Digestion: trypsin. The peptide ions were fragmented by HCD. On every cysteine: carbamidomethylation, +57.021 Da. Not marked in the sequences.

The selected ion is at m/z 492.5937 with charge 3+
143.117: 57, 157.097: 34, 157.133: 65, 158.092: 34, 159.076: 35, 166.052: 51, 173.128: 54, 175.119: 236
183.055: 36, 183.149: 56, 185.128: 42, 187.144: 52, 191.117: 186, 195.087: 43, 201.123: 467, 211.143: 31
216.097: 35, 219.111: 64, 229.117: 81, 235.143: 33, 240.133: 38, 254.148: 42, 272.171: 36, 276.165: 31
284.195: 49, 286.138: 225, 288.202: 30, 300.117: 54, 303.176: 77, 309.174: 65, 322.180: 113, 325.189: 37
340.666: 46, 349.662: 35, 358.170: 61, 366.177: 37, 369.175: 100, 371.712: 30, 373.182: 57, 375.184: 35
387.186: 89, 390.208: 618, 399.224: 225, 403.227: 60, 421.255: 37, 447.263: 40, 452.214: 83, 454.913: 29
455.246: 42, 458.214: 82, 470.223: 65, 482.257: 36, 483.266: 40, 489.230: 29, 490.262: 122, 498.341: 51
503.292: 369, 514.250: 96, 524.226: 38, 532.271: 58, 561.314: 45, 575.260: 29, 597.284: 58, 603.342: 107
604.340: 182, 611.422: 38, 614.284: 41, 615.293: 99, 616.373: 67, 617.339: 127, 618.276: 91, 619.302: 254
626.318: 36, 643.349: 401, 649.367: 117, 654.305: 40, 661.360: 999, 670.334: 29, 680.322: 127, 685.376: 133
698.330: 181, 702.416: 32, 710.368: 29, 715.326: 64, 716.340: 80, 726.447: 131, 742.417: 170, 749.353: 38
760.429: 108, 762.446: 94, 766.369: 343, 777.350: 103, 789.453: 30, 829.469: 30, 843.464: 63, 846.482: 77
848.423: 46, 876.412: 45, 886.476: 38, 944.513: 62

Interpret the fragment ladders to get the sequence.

Precursor (3+) at m/z 492.5937: neutral mass 1474.759 Da.

Starting from water plus a proton (19.018), the y series reads from the C-terminus:
y1 175.119: +156.101 = R
y2 303.176: +128.057 = Q
y3 390.208: +87.032 = S
y4 503.292: +113.084 = L/I
y5 604.340: +101.048 = T
y6 661.360: +57.020 = G
y7 760.429: +99.069 = V
The gap from the last y ion to the whole peptide (MH+) is 715.34, which corresponds to unidentified residues

The b ladder begins at 1.007 (a proton) and is read from the N-terminus:
b? 399.224: +398.217 = unidentified residues
b? 514.250: +115.026 = D
b? 615.293: +101.043 = T
b? 716.340: +101.047 = T

The steps fix {398.217}DTTVGTLSQR, where a mass stands for residues that they leave open. L is written for L/I.

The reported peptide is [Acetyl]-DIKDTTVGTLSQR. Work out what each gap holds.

398.217 = [Acetyl]-DIK (calculated 398.217)
Its calculated mass is 1474.763 Da, and the precursor gives 1474.759.

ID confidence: very high, 98%
Peaks accounted for: 157.10 is int(VG), 158.09 is y1-17, 159.08 is int(GT), 173.13 is int(TV-28), 175.12 is y1, 201.12 is int(TV), 216.10 is int(SQ), 303.18 is y2, 322.18 is y6-18^2+, 371.71 is y7-18^2+, 373.18 is y3-17, 390.21 is y3, 399.22 is b3, 503.29 is y4, 514.25 is b4, 597.28 is b5-18, 604.34 is y5, 615.29 is b5, 643.35 is y6-18, 661.36 is y6, 698.33 is b6-18, 716.34 is b6, 742.42 is y7-18, 760.43 is y7, 843.46 is y8-18, 944.51 is y9-18